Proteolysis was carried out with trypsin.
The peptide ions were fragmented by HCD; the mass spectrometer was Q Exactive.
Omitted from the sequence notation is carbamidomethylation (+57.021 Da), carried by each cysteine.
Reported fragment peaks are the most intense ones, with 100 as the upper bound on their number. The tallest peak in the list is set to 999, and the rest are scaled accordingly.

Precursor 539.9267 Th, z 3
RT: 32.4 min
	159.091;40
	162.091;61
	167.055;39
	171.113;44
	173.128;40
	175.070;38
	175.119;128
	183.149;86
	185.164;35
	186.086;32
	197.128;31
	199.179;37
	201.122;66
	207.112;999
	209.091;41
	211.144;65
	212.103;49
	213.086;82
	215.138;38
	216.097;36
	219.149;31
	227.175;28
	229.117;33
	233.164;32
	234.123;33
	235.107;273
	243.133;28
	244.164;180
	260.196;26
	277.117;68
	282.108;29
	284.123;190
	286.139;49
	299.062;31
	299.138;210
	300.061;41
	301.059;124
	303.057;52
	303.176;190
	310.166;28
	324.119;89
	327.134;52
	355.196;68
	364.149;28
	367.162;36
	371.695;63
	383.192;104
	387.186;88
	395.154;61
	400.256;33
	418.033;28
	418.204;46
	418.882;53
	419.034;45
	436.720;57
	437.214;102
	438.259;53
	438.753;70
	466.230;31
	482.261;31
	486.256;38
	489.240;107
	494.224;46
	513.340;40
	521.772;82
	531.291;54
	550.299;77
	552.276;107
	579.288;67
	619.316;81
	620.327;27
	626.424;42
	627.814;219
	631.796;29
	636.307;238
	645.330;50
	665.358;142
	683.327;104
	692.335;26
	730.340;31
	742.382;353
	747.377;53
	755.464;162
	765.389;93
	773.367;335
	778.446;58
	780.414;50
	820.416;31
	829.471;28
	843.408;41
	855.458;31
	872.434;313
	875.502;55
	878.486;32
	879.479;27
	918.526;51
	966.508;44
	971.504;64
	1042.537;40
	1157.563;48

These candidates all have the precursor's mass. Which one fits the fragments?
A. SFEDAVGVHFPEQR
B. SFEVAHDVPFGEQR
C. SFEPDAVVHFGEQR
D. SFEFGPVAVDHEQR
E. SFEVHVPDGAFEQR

Option: C; peptide: SFEPDAVVHFGEQR. b and y ions matched to peaks: 6 for A, 8 for B, 18 for C, 6 for D and 7 for E.

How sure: 99%
What each peak is:
y1	175.119
y2	303.176
y4	489.240
y5	636.307
y6	773.367
y6++	387.186
y7	872.434
y7++	436.720
y8	971.504
y8++	486.256
y9	1042.537
y9++	521.772
y10	1157.563
y10++	579.288
y11++	627.814
y12++	692.335
b2	235.107
b3	364.149
y12-H2O++	683.327
a2	207.112
internal AV	171.113
internal PD	213.086
internal FE	277.117
internal PDA	284.123
internal DAV	286.139
internal PDAV	383.192
internal PDAVV	482.261
internal PDAVVH	619.316